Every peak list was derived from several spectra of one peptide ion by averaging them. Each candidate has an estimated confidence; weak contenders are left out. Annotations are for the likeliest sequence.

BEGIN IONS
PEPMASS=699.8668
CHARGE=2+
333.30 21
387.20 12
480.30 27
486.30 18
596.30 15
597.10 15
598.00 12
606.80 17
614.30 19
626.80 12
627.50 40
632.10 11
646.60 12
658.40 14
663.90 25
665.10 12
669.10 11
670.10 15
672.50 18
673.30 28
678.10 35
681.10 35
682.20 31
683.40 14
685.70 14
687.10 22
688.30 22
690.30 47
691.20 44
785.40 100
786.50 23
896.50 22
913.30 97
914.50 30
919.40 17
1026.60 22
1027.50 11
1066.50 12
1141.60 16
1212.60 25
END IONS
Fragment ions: y3 +SVK (333.30) | y4 +F (480.30) | y5 +F (627.50) | y7 +SA (785.40) | y8 +Q (913.30) | y9 +L (1026.60) | y10 +D (1141.60) | y11 +A (1212.60) | y11++ (606.80) | b5 (486.30) | b6 +Q (614.30) | b9 +SAF (919.40) | b10 +F (1066.50) | y8-NH3 (896.50) | b6-H2O (596.30) | y7 isotope (786.50) | y9 isotope (1027.50)
Ranked matches: {"VSADLQSAFFSVK": "almost certain, 99%"}
Share of listed intensity explained: 50%

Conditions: Sample species: Schizosaccharomyces pombe. Tandem mass spectra were obtained by CID. Fragment m/z values are accurate only to about 0.5.